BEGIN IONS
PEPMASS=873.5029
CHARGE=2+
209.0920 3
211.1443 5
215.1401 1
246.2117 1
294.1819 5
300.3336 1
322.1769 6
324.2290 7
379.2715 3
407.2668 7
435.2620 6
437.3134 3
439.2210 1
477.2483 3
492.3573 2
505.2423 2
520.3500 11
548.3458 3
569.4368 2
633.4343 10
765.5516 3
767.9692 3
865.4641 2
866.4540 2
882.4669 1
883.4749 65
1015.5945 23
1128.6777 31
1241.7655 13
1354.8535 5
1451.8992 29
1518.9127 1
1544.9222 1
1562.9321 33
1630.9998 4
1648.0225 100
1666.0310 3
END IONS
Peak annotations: 883.4749 (y8), 1015.5945 (y9 +K[Label:2H(4)]), 1128.6777 (y10 +L), 1241.7655 (y11 +I), 1354.8535 (y12 +L), 1451.8992 (y13 +P), 505.2423 (b4), 865.4641 (y8-H2O), 866.4540 (y8-NH3), 767.9692 (y14-H3PO4++), 294.1819 (b3-H3PO4), 407.2668 (b4-H3PO4), 520.3500 (b5-H3PO4), 633.4343 (b6-H3PO4), 765.5516 (b7-H3PO4), 477.2483 (a4), 211.1443 (PL internal), 246.2117 (LK[Label:2H(4)] internal), 324.2290 (PLI internal), 437.3134 (PLIL internal), 569.4368 (PLILK[Label:2H(4)] internal)
Matches:
1. LT[Phospho]PLILK[Label:2H(4)]PFGNSISR[Label:13C(6)] (0.99)
Elemental formula: C71[13C]6H127[2H]4N20O23P
Mass error: +1.5 ppm
Matched intensity: 57%
Bond coverage: 6 of 14
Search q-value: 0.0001
Protein: Delta(14)-sterol reductase LBR (LBR, Q14739)
Observed mass: 1744.991 Da
Order taken from the database: L1-T2, P8-R15

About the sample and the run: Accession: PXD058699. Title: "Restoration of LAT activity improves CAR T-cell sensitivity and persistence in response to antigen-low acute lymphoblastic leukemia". The sample originates from Homo sapiens. SDS/TCEP lysis, SP3 digestion with Lys-C/trypsin, TiO2 then Fe-NTA phosphopeptide enrichment, high-pH C18 fractionation into 12 concatenated fractions; SILAC (light/medium/heavy) analysed on Q Exactive HF-X. The digestion used trypsin. Source instrument: Q Exactive HF-X. Note that fragments of known charge are reported as if singly charged.